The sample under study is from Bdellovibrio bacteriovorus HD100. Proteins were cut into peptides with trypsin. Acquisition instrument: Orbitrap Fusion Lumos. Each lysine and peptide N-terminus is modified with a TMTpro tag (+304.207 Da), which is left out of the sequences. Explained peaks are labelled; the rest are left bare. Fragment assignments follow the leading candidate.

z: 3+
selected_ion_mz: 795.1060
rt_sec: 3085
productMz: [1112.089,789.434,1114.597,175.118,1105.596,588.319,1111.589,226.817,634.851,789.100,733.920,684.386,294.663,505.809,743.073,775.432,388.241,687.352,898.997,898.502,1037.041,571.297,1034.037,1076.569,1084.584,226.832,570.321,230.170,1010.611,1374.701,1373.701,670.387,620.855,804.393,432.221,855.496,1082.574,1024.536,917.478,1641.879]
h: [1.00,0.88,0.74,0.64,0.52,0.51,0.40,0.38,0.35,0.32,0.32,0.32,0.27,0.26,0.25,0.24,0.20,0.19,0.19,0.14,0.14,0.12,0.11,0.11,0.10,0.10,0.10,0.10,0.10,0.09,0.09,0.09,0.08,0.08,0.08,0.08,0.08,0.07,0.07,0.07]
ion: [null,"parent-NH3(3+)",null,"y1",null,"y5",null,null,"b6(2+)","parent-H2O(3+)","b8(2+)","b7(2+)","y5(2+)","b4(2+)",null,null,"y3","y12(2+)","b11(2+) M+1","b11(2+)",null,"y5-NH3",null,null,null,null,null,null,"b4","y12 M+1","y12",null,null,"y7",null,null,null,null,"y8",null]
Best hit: AKSDEEVVLTDAEGRR (99%)
Calculated mass: 2382.3000 Da | Precursor mass error: -1.6 ppm | Matched intensity: 52% | Backbone bonds with an ion: 8 of 15 | Observed mass: 2382.296 Da | Residues whose order the peaks leave open: A1-D4, T10-D11, A12-E13, G14-R15